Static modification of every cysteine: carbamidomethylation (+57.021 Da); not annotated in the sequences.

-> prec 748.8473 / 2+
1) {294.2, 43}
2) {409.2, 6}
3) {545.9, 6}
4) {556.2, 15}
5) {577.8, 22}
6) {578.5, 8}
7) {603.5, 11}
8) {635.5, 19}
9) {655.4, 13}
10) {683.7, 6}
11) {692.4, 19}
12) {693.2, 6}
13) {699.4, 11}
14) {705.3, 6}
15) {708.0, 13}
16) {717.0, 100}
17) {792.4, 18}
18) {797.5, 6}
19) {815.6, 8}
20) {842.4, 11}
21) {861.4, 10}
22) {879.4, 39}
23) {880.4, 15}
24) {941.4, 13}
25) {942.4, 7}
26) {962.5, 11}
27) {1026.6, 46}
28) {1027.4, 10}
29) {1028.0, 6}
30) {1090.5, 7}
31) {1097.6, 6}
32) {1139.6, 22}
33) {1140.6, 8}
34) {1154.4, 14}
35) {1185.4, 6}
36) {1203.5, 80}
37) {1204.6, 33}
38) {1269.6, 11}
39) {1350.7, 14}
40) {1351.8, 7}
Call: INDGAFSHVM[Oxidation]DFK
ID confidence: 0.99
Calculated monoisotopic mass: 1495.6766 Da | Error: +2.3 ppm | Backbone bonds with an ion: 12 of 12 | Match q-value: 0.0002 | Species: Bacillus subtilis | Measured neutral mass: 1495.680 Da
Peak labels:
294.2	y2 +FK
409.2	y3 +D
556.2	y4 +M[Oxidation]
655.4	y5 +V
792.4	y6 +H
879.4	y7 +S
1026.6	y8 +F
1097.6	y9 +A
1154.4	y10 +G
577.8	y10^2
1269.6	y11 +D
635.5	y11^2
692.4	y12^2 +N
705.3	b7
842.4	b8 +H
941.4	b9 +V
1203.5	b11 +M[Oxidation]D
1350.7	b12 +F
861.4	y7-H2O
1185.4	b11-H2O
880.4	y7 13C
942.4	b9 13C
1027.4	y8 13C
1204.6	b11 13C
1351.8	b12 13C

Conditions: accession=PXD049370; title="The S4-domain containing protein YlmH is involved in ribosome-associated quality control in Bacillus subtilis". Sampled organism(s): Bacillus subtilis subsp. subtilis str. 168. The sample: strain: 168; material: cells; medium: LB; extract: anti-FLAG affinity pull-down, in-gel tryptic digest. The enzyme used for digestion was trypsin. Recorded on Q Exactive Plus. Expect fragment mass errors of up to 0.5 m/z.